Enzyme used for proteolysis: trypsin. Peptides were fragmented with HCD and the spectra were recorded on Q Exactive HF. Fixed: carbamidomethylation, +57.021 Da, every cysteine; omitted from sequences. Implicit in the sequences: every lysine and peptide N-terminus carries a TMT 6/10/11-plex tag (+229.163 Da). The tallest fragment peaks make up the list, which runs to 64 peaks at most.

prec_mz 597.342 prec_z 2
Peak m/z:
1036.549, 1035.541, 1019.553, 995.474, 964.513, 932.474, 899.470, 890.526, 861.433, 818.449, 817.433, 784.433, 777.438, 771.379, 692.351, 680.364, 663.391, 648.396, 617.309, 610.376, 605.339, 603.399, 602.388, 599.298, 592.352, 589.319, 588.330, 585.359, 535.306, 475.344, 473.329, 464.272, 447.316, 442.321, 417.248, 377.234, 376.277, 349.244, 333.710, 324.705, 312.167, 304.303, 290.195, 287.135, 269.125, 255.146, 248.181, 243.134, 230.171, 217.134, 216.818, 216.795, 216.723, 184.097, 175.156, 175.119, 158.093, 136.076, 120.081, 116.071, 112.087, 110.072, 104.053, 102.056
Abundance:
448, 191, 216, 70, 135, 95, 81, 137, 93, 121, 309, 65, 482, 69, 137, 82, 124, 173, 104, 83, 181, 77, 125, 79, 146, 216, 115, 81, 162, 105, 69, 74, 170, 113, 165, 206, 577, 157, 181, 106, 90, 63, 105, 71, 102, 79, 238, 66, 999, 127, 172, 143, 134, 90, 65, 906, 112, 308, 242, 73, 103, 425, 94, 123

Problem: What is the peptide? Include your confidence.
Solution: FSALELER (confident, 99%)

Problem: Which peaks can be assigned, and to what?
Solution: y1 at 175.119, y3 at 417.248, y7 at 817.433, b1 at 377.234, b2 at 464.272, b3 at 535.306, b4 at 648.396, b5 at 777.438, b6 at 890.526, b7 at 1019.553, y1-NH3 at 158.093, y2-NH3 at 287.135, a1 at 349.244, precursor-H2O 2+ at 588.330, Imm-E at 102.056, Imm-R-NH3 at 112.087, Imm-F at 120.081, intact tag at 230.171